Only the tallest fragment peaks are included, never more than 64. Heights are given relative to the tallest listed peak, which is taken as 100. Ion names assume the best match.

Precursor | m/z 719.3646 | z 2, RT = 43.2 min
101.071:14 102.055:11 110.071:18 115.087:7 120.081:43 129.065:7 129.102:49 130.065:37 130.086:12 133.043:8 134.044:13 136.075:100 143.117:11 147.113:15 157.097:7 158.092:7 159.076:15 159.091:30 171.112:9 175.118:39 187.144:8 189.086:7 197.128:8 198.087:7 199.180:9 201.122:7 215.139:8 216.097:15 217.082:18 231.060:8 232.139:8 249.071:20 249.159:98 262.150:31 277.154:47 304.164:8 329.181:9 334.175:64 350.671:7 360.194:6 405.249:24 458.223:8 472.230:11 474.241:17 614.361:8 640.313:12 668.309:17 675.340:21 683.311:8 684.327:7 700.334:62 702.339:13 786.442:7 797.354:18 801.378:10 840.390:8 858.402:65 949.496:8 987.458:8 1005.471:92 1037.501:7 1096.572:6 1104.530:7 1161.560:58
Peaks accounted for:
mz,ion
175.118,y1 +R
232.139,y2 +G
360.194,y3 +Q
474.241,y4 +N
700.334,y6 +PE
350.671,y6^2+
801.378,y7 +T
858.402,y8 +G
1005.471,y9 +F
1104.530,y10 +V
1161.560,y11 +G
277.154,b2 +YI
334.175,b3 +G
158.092,y1-NH3
683.311,y6-NH3
840.390,y8-H2O
987.458,y9-H2O
249.159,a2
129.102,internal GV-CO
143.117,internal IG-CO
157.097,internal GV
159.076,internal GT
171.112,internal IG
304.164,internal GVF
101.071,imm. Q
102.055,imm. E
120.081,imm. F
136.075,imm. Y
Peptide call: YIGVFGTPENQGR
Conf.: 90%
Precursor mass error: +6.8 ppm; Matched intensity: 65%; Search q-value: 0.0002; Source protein: SOUL heme-binding protein (PTTT1_LOCUS10404, A0A8J9X098); Position in protein: 56-68; Species: Phaeodactylum tricornutum; Precursor neutral mass: 1436.715 Da; Residues whose order the peaks leave open: Y1-I2, P8-E9

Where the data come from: Species: Phaeodactylum tricornutum. Digestion: trypsin. Source instrument: Q Exactive Plus.